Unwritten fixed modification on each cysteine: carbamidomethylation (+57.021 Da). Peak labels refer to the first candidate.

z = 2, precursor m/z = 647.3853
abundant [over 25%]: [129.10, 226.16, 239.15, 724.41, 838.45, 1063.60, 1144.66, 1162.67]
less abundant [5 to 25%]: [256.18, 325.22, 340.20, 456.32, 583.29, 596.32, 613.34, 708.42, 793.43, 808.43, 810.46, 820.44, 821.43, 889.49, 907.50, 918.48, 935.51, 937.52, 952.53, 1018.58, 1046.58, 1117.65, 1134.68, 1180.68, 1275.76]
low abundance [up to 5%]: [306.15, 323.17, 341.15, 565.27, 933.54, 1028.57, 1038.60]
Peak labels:
  456.32 y4
  1038.60 y9
  256.18 b2 +VR
  596.32 b5 +PNE
  724.41 b6 +K
  838.45 b7 +N
  935.51 b8 +P
  1063.60 b9 +K
  1162.67 b10 +V
  239.15 b2-NH3
  820.44 b7-H2O
  821.43 b7-NH3
  918.48 b8-NH3
  1046.58 b9-NH3
  1144.66 b10-H2O
  810.46 a7
  1134.68 a10
  226.16 int. PK
  325.22 int. PKV
  340.20 int. KNP
  341.15 int. PNE
  583.29 int. PNEKN
Peptide candidates:
1. VRPNEKNPKVL (prob. 99%)
Modifications: none; Formula: C57H100N18O16; Calculated monoisotopic mass: 1292.7565 Da; Precursor mass error: -0.3 ppm; Share of listed intensity explained: 82%; Bond coverage: 7 of 10; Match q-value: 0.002; Residues the ladder does not order: V1-R2, P3-E5

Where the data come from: Species sampled: Caenorhabditis elegans. Conditions of this sample: strain: syp-4::ha(ie29); gfp::cosa-1(meIs8); genotype: HA-tagged SYP-4, GFP-tagged COSA-1; material: meiotic nuclei from germline; time: young adult (48 hours after L1); medium: peptone-enriched nematode growth medium with E. coli OP50; treatment: bait: anti-HA antibody (SYP-4::HA); extract: anti-HA immunoprecipitation, in-gel digestion. Proteins were proteolysed with chymotrypsin.